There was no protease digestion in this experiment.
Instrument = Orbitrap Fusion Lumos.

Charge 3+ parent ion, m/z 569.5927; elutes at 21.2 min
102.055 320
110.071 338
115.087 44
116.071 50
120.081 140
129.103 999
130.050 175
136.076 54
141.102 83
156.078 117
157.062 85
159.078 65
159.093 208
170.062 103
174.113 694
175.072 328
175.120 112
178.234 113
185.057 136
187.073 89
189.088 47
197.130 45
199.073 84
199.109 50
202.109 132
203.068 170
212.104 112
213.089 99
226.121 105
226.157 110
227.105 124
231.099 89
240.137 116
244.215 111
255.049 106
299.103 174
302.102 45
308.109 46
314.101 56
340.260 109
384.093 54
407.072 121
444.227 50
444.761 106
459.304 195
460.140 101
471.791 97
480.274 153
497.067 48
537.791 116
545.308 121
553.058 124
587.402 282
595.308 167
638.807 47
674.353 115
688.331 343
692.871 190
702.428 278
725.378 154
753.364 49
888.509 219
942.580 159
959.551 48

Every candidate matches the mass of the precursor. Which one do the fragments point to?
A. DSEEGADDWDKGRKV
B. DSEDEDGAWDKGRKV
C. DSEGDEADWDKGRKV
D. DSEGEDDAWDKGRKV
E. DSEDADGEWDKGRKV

(D)

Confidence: very strong, 99%
Fragment ions:
- 102.055: Imm-E
- 159.093: Imm-W
- 175.072: a2
- 185.057: b2-H2O
- 203.068: b2
- 302.102: internal GED
- 314.101: b3-H2O
- 444.761: y7 2+
- 459.304: y4
- 480.274: y8 2+
- 537.791: y9 2+
- 587.402: y5
- 595.308: y10 2+
- 688.331: y12 2+
- 702.428: y6
- 888.509: y7
- 959.551: y8